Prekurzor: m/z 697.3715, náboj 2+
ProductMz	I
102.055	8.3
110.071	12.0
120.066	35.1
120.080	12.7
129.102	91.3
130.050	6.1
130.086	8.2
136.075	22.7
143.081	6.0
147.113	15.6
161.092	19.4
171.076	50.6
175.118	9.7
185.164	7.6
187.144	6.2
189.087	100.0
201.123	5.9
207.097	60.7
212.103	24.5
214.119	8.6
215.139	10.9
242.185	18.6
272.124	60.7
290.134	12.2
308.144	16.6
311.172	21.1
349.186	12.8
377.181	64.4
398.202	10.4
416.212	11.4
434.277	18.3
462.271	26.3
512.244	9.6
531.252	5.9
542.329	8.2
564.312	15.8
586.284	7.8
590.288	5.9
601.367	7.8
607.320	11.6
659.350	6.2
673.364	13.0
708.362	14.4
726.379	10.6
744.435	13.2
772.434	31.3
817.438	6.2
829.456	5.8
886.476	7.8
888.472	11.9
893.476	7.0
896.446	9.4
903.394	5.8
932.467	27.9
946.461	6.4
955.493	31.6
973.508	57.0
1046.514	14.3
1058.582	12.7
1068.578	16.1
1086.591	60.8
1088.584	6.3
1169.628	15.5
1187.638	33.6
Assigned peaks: y(2)-18 = 189.087, b(11) = 1086.591, y(2) = 207.097, b(10) = 973.508, y(1) = 120.066, b(12) = 1187.638, b(10)-18 = 955.493, b(7) = 772.434, y(10) = 932.467, b(4) = 462.271, int PN = 212.103, imm(Y) = 136.075, int PNV = 311.172, b(2) = 242.185, a(4) = 434.277, y(3) = 308.144, b(11)-18 = 1068.578, b(12)-18 = 1169.628, a(7) = 744.435, b(6) = 673.364, int KGY = 349.186, y(3)-18 = 290.134, int IT = 215.139, int PNVGGS = 512.244, int NV = 214.119, y(1)-18 = 102.055, b(9) = 886.476, int IT-28 = 187.144, int SI = 201.123, b(8) = 829.456
Match: LKGYPNVGGSITST
ID confidence: confident
Other possibilities: none close
Formula: C61H100N16O21
Theoretical neutral mass: 1392.7249 Da
Matched intensity: 57%
Backbone bonds with an ion: 10 of 13
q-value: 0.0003
Protein match: Poly(A)+ RNA export protein (SMACR_05598, A0A8S8ZHL0)
Location: 293-306
Species: Sordaria macrospora
Cleavage: one end was not made by the enzyme
Stretches of unproven order: L1-K2, G3-Y4, P5-N6

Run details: The sample was prepared from Sordaria macrospora. The peptides result from digestion with trypsin.